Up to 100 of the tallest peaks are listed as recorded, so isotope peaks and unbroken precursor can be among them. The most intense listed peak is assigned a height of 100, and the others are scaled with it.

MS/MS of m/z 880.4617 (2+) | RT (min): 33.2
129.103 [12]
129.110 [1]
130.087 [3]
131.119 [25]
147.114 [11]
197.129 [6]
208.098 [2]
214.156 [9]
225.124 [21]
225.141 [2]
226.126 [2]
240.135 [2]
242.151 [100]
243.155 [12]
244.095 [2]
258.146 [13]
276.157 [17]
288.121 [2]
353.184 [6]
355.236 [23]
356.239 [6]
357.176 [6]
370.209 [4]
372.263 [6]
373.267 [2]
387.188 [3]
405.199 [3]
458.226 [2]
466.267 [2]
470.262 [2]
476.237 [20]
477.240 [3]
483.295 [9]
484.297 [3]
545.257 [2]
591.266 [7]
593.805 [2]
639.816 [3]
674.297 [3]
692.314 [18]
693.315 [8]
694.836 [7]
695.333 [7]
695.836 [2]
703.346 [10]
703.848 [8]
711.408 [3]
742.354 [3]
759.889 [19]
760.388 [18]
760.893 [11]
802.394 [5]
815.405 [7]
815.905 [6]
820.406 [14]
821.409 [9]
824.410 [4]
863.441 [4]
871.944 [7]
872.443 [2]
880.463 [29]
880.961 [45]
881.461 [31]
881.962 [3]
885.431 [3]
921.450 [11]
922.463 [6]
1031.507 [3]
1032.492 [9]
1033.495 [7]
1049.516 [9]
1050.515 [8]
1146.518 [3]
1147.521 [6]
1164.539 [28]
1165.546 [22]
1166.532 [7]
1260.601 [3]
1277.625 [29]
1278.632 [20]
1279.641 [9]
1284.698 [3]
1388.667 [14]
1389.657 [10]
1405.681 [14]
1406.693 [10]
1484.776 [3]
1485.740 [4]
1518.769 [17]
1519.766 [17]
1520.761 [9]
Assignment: LQLQLDQTKTDAEEK
Est. probability: 99%
Monoisotopic mass: 1758.9000 Da; Bond coverage: 13 of 14; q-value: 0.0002; Species: Dictyostelium discoideum; Measured neutral mass: 1758.909 Da; Stretches of unproven order: L1-Q2
Explained peaks: y1+ (147.114), y2+ (276.157), y3+ (405.199), y4+ (476.237), y5+ (591.266), y6+ (692.314), y7+ (820.406), y8+ (921.450), y9+ (1049.516), y10+ (1164.539), y11+ (1277.625), y12+ (1405.681), y12++ (703.346), y13+ (1518.769), y13++ (759.889), b2+ (242.151), b3+ (355.236), b4+ (483.295), b6+ (711.408), b11+ (1284.698), b13+ (1484.776), y1-H2O+ (129.103), y1-NH3+ (130.087), y2-H2O+ (258.146), y3-H2O+ (387.188), y4-H2O+ (458.226), y6-H2O+ (674.297), y7-H2O+ (802.394), y9-H2O+ (1031.507), y9-NH3+ (1032.492), y10-NH3+ (1147.521), y11-NH3+ (1260.601), y12-NH3+ (1388.667), y12-NH3++ (694.836), y14-NH3++ (815.405), b2-NH3+ (225.124), b4-NH3+ (466.267), a2+ (214.156), precursor-NH3++ (871.944), precursor++ (880.463), internal DQ (244.095), internal TDA (288.121), internal QLD (357.176), internal QLQ (370.209), internal LQLD (470.262), b2-NH3+ isotope (226.126), b2+ isotope (243.155), b3+ isotope (356.239), y4+ isotope (477.240), b4+ isotope (484.297), y6+ isotope (693.315), y12-NH3++ isotope (695.333), y12-NH3++ 2nd isotope (695.836), y12++ isotope (703.848), y13++ isotope (760.388), y13++ 2nd isotope (760.893), y14-NH3++ isotope (815.905), y7+ isotope (821.409), precursor-NH3++ isotope (872.443), precursor++ isotope (880.961), precursor++ 2nd isotope (881.461), precursor++ 3rd isotope (881.962), y9-NH3+ isotope (1033.495), y9+ isotope (1050.515), y10+ isotope (1165.546), y11+ isotope (1278.632), y11+ 2nd isotope (1279.641), y12+ isotope (1406.693), y13+ isotope (1519.766), y13+ 2nd isotope (1520.761)

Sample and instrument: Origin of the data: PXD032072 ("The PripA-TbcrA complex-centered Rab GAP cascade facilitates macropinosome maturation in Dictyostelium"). Sample species: Dictyostelium discoideum. Digest: trypsin. Setup: Q Exactive, HCD.